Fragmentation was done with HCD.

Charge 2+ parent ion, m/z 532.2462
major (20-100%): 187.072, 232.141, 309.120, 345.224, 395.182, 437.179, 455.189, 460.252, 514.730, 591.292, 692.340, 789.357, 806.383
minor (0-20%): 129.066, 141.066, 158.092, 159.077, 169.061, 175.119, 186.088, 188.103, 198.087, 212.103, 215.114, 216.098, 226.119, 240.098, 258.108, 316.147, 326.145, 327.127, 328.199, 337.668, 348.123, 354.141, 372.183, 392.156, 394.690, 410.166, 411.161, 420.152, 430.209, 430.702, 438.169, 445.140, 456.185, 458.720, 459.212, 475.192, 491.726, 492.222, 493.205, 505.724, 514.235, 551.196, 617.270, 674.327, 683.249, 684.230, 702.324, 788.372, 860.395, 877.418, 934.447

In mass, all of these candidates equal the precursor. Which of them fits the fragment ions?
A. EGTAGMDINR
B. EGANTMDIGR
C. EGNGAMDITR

Final answer: B, EGANTMDIGR.

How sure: 99%
Marked peaks: 129.07 is internal-GA; 158.09 is y1-NH3; 159.08 is a2; 169.06 is b2-H2O; 175.12 is y1; 186.09 is internal-AN; 187.07 is b2; 188.10 is internal-NT-CO; 198.09 is internal-NT-H2O; 215.11 is y2-NH3; 216.10 is internal-NT; 232.14 is y2; 240.10 is b3-H2O; 258.11 is b3; 328.20 is y3-NH3; 337.67 is y6-H2O(2+); 345.22 is y3; 348.12 is internal-TMD; 354.14 is b4-H2O; 394.69 is y7-H2O(2+); 395.18 is y7-NH3(2+); 430.21 is y8-H2O(2+); 430.70 is y8-NH3(2+); 455.19 is b5-H2O; 458.72 is y9-H2O(2+); 459.21 is y9-NH3(2+); 460.25 is y4; 591.29 is y5; 674.33 is y6-H2O; 692.34 is y6; 788.37 is y7-H2O; 789.36 is y7-NH3; 806.38 is y7; 860.40 is y8-NH3; 877.42 is y8; 934.45 is y9